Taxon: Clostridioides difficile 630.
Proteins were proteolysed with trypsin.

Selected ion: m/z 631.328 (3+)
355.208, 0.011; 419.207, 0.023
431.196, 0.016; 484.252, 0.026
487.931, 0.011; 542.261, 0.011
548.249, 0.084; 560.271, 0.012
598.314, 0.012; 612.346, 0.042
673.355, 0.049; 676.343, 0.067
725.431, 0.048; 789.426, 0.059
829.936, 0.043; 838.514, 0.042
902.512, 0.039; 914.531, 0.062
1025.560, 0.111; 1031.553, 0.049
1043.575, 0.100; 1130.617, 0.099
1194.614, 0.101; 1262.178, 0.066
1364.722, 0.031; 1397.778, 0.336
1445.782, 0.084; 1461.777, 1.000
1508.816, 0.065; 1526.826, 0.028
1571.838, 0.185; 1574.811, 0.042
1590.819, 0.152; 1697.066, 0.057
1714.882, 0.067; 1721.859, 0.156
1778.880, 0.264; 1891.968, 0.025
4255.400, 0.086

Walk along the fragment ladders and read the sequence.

Converting the precursor at m/z 631.328 (3+) to neutral mass gives 1890.962 Da.

From a start of water plus a proton (19.018), the y ions read from the C-terminal end:
y ion 419.207: +400.189 = an unresolved gap
y ion 548.249: +129.042 = E
y ion 676.343: +128.094 = K
y ion 789.426: +113.083 = L/I
y ion 902.512: +113.086 = L/I
y ion 1031.553: +129.041 = E
y ion 1194.614: +163.061 = Y
y ion 1364.722: +170.108 = a gap that fits A + V, or G + L/I (order open)
y ion 1461.777: +97.055 = P
y ion 1590.819: +129.042 = E
y ion 1721.859: +131.040 = M
y ion 1778.880: +57.021 = G
Delta mass, final y ion to intact peptide (MH+): 113.09 = L/I

Result: LGMEP<170.108>YELLKE<400.189>, incomplete where a mass is shown. Read L as L or I.

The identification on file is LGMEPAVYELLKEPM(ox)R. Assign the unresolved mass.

170.108 = AV (calculated 170.106)
400.189 = PM(ox)R (calculated 400.189)
Peptide mass: 1890.958 Da (calculated).

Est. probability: 0.98
Peaks accounted for: 355.208 y3-CH4SO; 419.207 y3; 431.196 b4; 484.252 y4-CH4SO; 548.249 y4; 560.271 PAVYE internal; 612.346 y5-CH4SO; 673.355 PAVYEL internal; 676.343 y5; 725.431 y6-CH4SO; 789.426 y6; 838.514 y7-CH4SO; 902.512 y7; 1031.553 y8; 1130.617 y9-CH4SO; 1194.614 y9; 1364.722 y11; 1397.778 y12-CH4SO; 1461.777 y12; 1526.826 y13-CH4SO; 1590.819 y13; 1714.882 y15-CH4SO; 1721.859 y14; 1778.880 y15; 1891.968 prec